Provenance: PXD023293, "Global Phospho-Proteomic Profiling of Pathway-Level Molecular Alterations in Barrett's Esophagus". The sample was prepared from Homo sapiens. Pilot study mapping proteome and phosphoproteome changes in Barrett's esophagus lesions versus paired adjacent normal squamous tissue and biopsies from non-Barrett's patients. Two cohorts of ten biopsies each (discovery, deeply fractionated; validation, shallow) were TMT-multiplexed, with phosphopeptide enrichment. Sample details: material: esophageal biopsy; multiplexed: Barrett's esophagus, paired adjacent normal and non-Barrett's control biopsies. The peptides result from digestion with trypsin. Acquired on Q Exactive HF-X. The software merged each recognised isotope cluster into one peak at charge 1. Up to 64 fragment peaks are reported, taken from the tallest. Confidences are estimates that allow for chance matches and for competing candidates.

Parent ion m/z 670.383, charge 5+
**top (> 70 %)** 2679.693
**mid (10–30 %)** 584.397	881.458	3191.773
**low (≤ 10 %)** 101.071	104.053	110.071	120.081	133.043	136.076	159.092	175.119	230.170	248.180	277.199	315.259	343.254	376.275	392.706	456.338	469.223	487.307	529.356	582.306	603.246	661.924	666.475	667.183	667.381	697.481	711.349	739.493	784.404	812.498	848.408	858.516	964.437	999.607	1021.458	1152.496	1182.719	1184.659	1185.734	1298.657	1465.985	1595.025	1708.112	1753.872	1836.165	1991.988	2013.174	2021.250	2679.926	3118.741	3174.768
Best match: (+229.16)-K(+229.16)LTGIK(+229.16)HELQANC(+57.02)YEEVK(+229.16)DR (high, 90%)
Share of listed intensity explained: 17% | Species: Homo sapiens
Interpreted peaks:
  230.170 cleaved tag
  110.071 imm(H)
  175.119 y1+
  136.076 imm(Y)
  1595.025 b8+
  133.043 imm(C(cam))
  101.071 imm(Q)
  1836.165 b10+
  1708.112 b9+
  1753.872 y12+
  2021.250 b12+
  1465.985 b7+